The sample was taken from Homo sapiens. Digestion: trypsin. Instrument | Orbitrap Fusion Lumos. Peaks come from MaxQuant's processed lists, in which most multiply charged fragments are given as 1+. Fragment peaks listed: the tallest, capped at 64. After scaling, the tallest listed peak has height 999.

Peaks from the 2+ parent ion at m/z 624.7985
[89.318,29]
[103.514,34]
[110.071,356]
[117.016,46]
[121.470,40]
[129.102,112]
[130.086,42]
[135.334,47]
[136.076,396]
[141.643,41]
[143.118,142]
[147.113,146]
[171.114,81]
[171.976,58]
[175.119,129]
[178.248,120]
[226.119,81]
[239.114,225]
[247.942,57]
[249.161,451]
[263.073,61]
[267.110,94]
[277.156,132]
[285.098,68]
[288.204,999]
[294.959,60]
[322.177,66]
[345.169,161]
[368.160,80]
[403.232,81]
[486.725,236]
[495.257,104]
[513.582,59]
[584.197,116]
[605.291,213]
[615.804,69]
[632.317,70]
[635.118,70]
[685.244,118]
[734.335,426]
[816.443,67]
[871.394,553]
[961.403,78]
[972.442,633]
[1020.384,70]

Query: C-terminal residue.
R (arginine).

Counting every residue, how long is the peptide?
Residues: 10.

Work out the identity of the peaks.
175.119  y1
288.204  y2
403.232  y3
605.291  y5
734.335  y6
871.394  y7
972.442  y8
486.725  y8^2+
277.156  b2
249.161  a2
239.114  internal-TH
267.110  internal-HE
368.160  internal-THE
110.071  imm. H
136.076  imm. Y

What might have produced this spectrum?
YITHESDDLR - very high

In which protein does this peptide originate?
Serine/threonine-protein kinase D1 (PRKD1, Q15139), residues 859 to 868.

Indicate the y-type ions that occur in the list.
y1, y2, y3, y5, y6, y7 and y8.